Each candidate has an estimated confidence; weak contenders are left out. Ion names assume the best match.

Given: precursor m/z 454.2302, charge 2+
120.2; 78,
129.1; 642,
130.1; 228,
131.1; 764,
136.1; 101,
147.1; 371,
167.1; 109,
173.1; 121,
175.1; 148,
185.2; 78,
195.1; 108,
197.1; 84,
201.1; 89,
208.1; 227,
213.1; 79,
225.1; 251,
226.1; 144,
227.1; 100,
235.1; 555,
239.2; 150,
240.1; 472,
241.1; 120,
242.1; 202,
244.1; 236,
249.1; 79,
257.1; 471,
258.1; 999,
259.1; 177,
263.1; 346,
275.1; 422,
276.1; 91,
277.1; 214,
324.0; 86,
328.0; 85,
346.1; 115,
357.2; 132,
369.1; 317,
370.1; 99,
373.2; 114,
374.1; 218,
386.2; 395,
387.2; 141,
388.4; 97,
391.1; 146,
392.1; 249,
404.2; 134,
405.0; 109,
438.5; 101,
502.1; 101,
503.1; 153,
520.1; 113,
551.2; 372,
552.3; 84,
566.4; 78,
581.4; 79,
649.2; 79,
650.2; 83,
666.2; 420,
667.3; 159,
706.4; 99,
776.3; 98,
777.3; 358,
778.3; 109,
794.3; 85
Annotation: 120.2: Imm-F, 129.1: y1-H2O+, 147.1: y1+, 225.1: b2-NH3+, 242.1: b2+, 257.1: y2-H2O+, 258.1: y2-NH3+, 275.1: y2+, 357.2: b3+, 404.2: y3+, 551.2: y4+, 552.3: y4+ isotope, 649.2: y5-NH3+, 666.2: y5+, 667.3: y5+ isotope, 776.3: y6-H2O+, 794.3: y6+
Proposed sequence: LQDFEQK
Match confidence: strong, 90%
Alternative assignments: EKM(ox)DIQK (very weak, 5%)
Mods: none; Elemental formula: C40H62N10O14; Theoretical neutral mass: 906.4447 Da; Precursor error: +1.3 ppm; Matched intensity: 38%; Backbone bonds with an ion: 6 of 6; Neutral mass: 906.446 Da

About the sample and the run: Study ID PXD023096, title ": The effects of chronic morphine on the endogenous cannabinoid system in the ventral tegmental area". The sample derives from Rattus norvegicus. Spectrometer: Orbitrap Fusion Lumos. Fragments were measured at unit resolution, so match them within 0.5 m/z.